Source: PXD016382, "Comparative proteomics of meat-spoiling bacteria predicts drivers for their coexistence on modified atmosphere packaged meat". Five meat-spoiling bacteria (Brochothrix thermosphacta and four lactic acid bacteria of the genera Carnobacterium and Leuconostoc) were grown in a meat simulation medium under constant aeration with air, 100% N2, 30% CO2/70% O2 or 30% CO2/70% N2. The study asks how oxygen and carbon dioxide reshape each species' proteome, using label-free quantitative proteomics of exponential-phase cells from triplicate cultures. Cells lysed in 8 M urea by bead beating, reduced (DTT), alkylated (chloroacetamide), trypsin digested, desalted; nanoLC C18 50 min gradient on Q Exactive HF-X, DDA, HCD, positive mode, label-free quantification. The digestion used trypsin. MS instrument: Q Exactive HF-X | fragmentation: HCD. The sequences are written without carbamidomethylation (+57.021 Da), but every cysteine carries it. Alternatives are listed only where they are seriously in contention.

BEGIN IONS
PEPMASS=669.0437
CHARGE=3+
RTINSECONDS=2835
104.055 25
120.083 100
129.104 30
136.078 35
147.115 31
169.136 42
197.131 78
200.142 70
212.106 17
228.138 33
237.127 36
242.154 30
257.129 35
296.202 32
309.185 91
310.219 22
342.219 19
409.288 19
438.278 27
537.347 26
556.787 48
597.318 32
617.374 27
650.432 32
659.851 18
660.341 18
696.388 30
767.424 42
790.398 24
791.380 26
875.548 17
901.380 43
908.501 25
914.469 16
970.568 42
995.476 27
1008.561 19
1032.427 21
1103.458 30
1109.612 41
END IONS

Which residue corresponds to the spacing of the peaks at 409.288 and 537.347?
That is a gap of 128.059, so it matches glutamine (Q) (residue mass 128.059).

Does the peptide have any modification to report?
Yes - oxidation on M12.

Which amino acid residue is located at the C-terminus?
Lysine, written K.

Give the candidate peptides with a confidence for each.
VPVIQIVGSPTM(ox)AVQNAHK (very high, 99%)

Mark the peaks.
mz,ion
104.055,immonium M
129.104,y1-H2O
147.115,y1
169.136,a2
197.131,b2
296.202,b3
310.219,internal PVI
409.288,b4
438.278,internal PVIQ
537.347,b5
556.787,y10++
597.318,y5
650.432,b6
696.388,y6
767.424,y7
875.548,b9-H2O
914.469,y8